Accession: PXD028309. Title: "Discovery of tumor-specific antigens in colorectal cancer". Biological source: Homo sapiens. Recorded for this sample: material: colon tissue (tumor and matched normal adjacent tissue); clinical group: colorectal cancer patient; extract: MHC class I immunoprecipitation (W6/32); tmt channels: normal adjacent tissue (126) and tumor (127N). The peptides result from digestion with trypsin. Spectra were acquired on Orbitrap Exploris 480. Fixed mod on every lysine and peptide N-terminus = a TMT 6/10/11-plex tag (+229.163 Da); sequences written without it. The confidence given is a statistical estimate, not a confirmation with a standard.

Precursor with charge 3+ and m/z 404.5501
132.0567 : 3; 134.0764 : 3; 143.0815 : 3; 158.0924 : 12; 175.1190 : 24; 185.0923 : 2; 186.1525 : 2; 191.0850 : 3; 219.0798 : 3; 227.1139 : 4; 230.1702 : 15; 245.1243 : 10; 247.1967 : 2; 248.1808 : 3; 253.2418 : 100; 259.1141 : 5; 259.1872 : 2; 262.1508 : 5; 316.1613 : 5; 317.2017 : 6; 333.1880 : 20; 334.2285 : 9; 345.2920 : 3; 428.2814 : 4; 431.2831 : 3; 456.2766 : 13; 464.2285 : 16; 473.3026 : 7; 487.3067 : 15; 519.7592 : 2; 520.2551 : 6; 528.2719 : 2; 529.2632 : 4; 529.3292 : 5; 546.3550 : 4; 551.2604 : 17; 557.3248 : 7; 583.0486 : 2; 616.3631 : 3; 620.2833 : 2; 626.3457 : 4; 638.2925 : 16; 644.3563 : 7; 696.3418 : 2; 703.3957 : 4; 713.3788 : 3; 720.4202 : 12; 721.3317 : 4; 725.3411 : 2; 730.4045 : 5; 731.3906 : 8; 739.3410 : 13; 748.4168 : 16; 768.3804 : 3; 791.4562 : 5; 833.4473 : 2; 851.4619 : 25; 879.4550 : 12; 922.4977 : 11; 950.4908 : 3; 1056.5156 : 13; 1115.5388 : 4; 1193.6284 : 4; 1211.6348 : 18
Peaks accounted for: 175.1190 [y1 +R], 262.1508 [y2 +S], 333.1880 [y3 +A], 464.2285 [y4 +M], 551.2604 [y5 +S], 638.2925 [y6 +S], 739.3410 [y7 +T], 317.2017 [b1 +S], 473.3026 [b2 +R], 748.4168 [b5 +TSS], 879.4550 [b6 +M], 950.4908 [b7 +A], 158.0924 [y1-NH3], 245.1243 [y2-NH3], 316.1613 [y3-NH3], 620.2833 [y6-H2O], 721.3317 [y7-H2O], 456.2766 [b2-NH3], 557.3248 [b3-NH3], 644.3563 [b4-NH3], 730.4045 [b5-H2O], 731.3906 [b5-NH3], 546.3550 [a3], 720.4202 [a5], 851.4619 [a6], 922.4977 [a7], 1211.6348 [precursor], 191.0850 [int(SM-CO)], 219.0798 [int(SM)], 230.1702 [tag ion]
Leading candidate: SRTSSMASR (near certain)
Modifications: only the fixed ones; Monoisotopic mass: 1210.6291 Da; Precursor error: -0.5 ppm; Intensity explained: 58%; Cleavages seen: 8 of 8; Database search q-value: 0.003; Taxon: Homo sapiens; Measured neutral mass: 1210.628 Da; Cleavage: one end was not made by the enzyme